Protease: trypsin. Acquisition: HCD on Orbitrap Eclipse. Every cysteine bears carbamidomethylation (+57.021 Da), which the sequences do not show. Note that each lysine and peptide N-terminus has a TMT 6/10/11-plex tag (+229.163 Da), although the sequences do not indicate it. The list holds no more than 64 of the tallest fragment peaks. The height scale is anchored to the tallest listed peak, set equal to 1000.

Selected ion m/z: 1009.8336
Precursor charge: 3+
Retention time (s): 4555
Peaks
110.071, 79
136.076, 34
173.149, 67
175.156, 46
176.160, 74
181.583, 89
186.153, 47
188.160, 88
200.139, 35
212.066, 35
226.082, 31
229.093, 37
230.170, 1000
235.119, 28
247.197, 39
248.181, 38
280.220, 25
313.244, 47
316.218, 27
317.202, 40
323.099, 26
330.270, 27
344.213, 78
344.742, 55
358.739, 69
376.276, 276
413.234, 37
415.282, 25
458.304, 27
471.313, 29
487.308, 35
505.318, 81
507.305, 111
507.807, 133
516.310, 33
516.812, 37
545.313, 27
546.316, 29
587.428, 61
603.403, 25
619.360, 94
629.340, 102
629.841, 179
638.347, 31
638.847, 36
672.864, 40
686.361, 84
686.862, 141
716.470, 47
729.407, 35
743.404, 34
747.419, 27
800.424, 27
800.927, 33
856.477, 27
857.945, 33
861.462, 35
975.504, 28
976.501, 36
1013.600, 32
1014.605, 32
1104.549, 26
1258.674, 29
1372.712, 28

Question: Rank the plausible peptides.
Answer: KELS(+79.97)DEDNLNNIENNQNEK, probability 0.99

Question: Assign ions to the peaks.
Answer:
* 230.170 = intact tag
* 358.739 = b2^2+
* 376.276 = y1
* 415.282 = b3^2+
* 487.308 = y2-H2O
* 505.318 = y2
* 507.305 = b5-H3PO4^2+
* 507.807 = b5-H3PO4^2+ isotope
* 587.428 = b1
* 619.360 = y3
* 629.340 = b7-H3PO4^2+
* 686.361 = b8-H3PO4^2+
* 716.470 = b2
* 729.407 = y4-H2O
* 747.419 = y4
* 861.462 = y5
* 975.504 = y6
* 1013.600 = b5-H3PO4
* 1014.605 = b5-H3PO4 isotope
* 1104.549 = y7

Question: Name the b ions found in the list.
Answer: b1, b2 and b3.